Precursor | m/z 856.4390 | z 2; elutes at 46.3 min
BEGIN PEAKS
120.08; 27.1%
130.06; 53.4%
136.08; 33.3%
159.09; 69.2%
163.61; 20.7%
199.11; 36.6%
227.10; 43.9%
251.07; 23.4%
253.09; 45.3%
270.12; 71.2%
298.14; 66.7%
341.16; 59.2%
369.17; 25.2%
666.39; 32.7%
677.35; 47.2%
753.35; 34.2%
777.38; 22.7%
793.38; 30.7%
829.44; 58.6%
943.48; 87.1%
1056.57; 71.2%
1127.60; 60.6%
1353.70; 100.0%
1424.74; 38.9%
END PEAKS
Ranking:
  WTAPEAINYGTFTIK (confidence 99%)
Monoisotopic mass: 1710.8617 Da
Error: +1.0 ppm
Matched intensity: 80%
Protein match: Tyrosine-protein kinase Lck (LCK, P06239)
Protein positions: 406-420
Residues whose order the peaks leave open: W1-T2, P4-E5, G10-K15
Peaks accounted for:
120.08: immonium F
136.08: immonium Y
159.09: immonium W
199.11: int(PE-CO)
227.10: int(PE)
270.12: b2-H2O
298.14: int(APE)
341.16: b3-H2O
369.17: int(APEA)
666.39: y6
677.35: y12(2+)
829.44: y7
943.48: y8
1056.57: y9
1127.60: y10
1353.70: y12
1424.74: y13

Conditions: The sample was prepared from Homo sapiens. CD4 T cells lysed in Triton buffer; anti-PKCθ immunoprecipitation on protein G beads; 1D SDS-PAGE, 6 gel regions in-gel trypsin digested; nanoLC C18 40 cm, Q Exactive Plus DDA top10 HCD; fractions merged in search. Recorded for this sample: material: primary CD4 T cells; extract: anti-PKCθ immunoprecipitation. Protease for the digest: trypsin.